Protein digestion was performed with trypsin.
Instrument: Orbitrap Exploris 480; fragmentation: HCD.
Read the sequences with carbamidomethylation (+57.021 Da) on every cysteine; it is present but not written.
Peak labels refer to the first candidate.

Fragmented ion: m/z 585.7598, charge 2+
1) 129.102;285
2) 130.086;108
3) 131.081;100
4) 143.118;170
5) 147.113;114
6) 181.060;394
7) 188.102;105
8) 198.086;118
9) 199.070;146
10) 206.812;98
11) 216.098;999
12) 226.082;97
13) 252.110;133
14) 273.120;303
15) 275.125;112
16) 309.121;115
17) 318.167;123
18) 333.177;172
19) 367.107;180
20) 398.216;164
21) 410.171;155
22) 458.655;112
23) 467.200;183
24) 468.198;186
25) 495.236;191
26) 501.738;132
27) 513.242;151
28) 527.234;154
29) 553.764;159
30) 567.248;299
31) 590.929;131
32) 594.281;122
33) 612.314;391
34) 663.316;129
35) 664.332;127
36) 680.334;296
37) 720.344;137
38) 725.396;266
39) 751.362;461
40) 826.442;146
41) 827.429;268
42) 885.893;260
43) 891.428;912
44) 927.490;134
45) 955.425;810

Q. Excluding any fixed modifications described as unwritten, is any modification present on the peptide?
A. Yes, oxidation on M4 and oxidation on M8.

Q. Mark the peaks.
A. 147.113 = y1 +K | 333.177 = y3 +GE | 567.248 = y5 +SM(ox) | 680.334 = y6 +L | 751.362 = y7 +A | 955.425 = y9 +GM(ox) | 216.098 = b2 +SQ | 273.120 = b3 +G | 129.102 = y1-H2O | 130.086 = y1-NH3 | 275.125 = y5-H2O^2 | 891.428 = y9-CH4SO | 198.086 = b2-H2O | 199.070 = b2-NH3 | 188.102 = a2 | 553.764 = precursor-CH4SO^2

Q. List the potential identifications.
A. SQGM(ox)ALSM(ox)GEK
Match confidence: high, 99%